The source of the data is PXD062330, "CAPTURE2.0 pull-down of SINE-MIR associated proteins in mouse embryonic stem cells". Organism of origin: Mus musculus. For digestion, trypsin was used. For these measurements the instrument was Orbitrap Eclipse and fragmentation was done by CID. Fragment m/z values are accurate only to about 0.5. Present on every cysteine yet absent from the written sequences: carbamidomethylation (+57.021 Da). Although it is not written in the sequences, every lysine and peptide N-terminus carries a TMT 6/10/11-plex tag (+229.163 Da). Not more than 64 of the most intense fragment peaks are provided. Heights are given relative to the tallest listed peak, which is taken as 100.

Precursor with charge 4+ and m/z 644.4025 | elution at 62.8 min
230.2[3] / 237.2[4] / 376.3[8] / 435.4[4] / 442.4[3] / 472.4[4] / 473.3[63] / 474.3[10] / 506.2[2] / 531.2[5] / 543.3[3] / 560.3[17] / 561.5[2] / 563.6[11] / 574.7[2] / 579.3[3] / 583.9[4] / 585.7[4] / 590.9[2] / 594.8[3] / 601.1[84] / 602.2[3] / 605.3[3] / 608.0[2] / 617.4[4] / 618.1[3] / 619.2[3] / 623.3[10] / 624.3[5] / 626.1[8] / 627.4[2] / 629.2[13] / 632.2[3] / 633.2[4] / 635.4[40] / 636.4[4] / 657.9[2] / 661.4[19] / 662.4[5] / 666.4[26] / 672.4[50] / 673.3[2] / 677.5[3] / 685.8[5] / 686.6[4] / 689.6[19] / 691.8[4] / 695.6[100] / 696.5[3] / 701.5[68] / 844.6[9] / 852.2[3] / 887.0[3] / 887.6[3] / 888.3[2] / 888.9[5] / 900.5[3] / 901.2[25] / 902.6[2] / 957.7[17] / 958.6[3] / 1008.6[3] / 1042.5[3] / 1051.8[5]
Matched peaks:
y1+: 376.3
y2+: 473.3
y3+: 560.3
y4+: 661.4
y6+: 887.6
b9++: 844.6
b9+++: 563.6
b10++: 901.2
b10+++: 601.1
b11++: 957.7
b12+++: 672.4
b13++: 1051.8
b13+++: 701.5
y2+ 13C: 474.3
y3+ 13C: 561.5
y4+ 13C: 662.4
Likeliest peptide: KKEESGVLEILTSPK (0.99)
Modifications: only the fixed ones
Bonds covered: 6 of 14
Neutral mass: 2573.581 Da
Order taken from the database: K1-E9